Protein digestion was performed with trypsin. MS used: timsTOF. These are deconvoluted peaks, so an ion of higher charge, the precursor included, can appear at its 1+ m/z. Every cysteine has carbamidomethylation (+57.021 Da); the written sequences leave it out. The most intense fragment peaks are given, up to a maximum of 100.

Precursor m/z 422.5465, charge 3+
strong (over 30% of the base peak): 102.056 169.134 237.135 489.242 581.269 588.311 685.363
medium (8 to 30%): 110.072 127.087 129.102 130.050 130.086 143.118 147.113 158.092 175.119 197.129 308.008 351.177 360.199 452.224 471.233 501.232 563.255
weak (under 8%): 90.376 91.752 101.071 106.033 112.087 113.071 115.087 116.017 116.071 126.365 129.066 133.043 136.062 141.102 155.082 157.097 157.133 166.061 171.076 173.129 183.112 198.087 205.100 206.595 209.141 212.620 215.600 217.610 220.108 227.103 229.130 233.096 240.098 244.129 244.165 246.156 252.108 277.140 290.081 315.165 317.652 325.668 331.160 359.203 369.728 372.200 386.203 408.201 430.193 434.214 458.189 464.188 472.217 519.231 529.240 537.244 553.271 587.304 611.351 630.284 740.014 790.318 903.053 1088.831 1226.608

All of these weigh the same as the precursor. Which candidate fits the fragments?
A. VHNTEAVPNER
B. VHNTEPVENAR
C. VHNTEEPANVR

Answer: B
Matched b and y ion counts: 6 for A, 10 for B and 6 for C.

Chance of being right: 0.99
Annotated peaks: 102.056: imm E, 110.072: imm H, 112.087: imm R-NH3, 158.092: y1-NH3+, 169.134: int PV-CO, 175.119: y1+, 197.129: int PV, 209.141: a2+, 217.610: b4-H2O++, 227.103: int EP, 229.130: y2-NH3+, 237.135: b2+, 246.156: y2+, 252.108: int HN, 351.177: b3+, 360.199: y3+, 434.214: b4-H2O+, 452.224: b4+, 471.233: y4-H2O+, 472.217: y4-NH3+, 489.242: y4+, 553.271: a5+, 563.255: b5-H2O+, 581.269: b5+, 588.311: y5+, 685.363: y6+